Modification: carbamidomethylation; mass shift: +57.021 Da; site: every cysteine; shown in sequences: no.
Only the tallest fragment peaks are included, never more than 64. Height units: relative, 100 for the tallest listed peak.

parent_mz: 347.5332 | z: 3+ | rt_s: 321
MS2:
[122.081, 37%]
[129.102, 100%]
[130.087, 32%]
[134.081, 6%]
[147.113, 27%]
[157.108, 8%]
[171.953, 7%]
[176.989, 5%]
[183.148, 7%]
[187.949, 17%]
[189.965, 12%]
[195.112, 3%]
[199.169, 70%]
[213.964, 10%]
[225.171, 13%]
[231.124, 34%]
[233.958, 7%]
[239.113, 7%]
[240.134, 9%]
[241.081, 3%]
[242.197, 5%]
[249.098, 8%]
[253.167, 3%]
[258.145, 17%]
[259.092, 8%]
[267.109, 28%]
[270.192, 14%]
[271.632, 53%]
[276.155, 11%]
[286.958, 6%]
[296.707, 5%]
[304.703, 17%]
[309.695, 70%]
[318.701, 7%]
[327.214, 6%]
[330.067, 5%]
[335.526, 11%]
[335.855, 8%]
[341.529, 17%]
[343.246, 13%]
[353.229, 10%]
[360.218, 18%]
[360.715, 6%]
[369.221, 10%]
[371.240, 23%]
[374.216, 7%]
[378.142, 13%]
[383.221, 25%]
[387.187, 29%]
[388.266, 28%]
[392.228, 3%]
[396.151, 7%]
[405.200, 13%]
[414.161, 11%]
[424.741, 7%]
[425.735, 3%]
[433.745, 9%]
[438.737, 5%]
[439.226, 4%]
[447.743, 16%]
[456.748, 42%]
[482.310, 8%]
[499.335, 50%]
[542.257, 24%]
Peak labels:
| m/z | ion |
|---|---|
| 129.102 | y1-H2O |
| 309.695 | b5-H2O++ |
| 271.632 | y4++ |
| 499.335 | b4 |
| 130.087 | y1-NH3 |
| 387.187 | y3-H2O |
| 267.109 | int(HE) |
| 147.113 | y1 |
| 383.221 | b6++ |
| 542.257 | y4 |
| 371.240 | b3 |
| 258.145 | y2-H2O |
| 341.529 | precursor-H2O+++ |
| 447.743 | b7++ |
| 270.192 | b2 |
| 343.246 | a3 |
| 405.200 | y3 |
| 378.142 | int(HEE-H2O) |
| 276.155 | y2 |
| 353.229 | b3-H2O |
| 259.092 | int(EE) |
| 249.098 | int(HE-H2O) |
| 482.310 | b4-NH3 |
| 396.151 | int(HEE) |
| 318.701 | b5++ |
| 239.113 | int(HE-CO) |
| 374.216 | b6-H2O++ |
| 242.197 | a2 |
| 438.737 | b7-H2O++ |
| 439.226 | b7-NH3++ |
| 253.167 | b2-NH3 |
| 241.081 | int(EE-H2O) |
Peptide: RLTKHEEK [99%]
Chemical formula: C44H77N15O14
Intensity explained: 60%
Bonds covered: 6 of 7
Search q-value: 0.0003
Protein match: Large ribosomal subunit protein uL29 (Rpl35, Q6ZWV7)
Position in protein: 94-101
Taxon: Mus musculus
Observed mass: 1039.578 Da
Residues the ladder does not order: R1-L2

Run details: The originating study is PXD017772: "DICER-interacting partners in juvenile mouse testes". Origin (species): Mus musculus. Anti-DICER or rabbit IgG immunoprecipitation from 17–18 dpp testis lysate, on-bead trypsin digestion; Easy-nLC1200 C18 nanoLC, 30 min gradient, Q Exactive HF-X data-dependent HCD top10; Mascot/Proteome Discoverer search. Conditions of this sample: material: testis lysate; time: 17-18 days postpartum; treatment: anti-DICER immunoprecipitation; extract: immunoprecipitate, on-bead trypsin digest. Cleaved with trypsin. The fragmentation method was HCD, and the measurements were made on Q Exactive HF-X.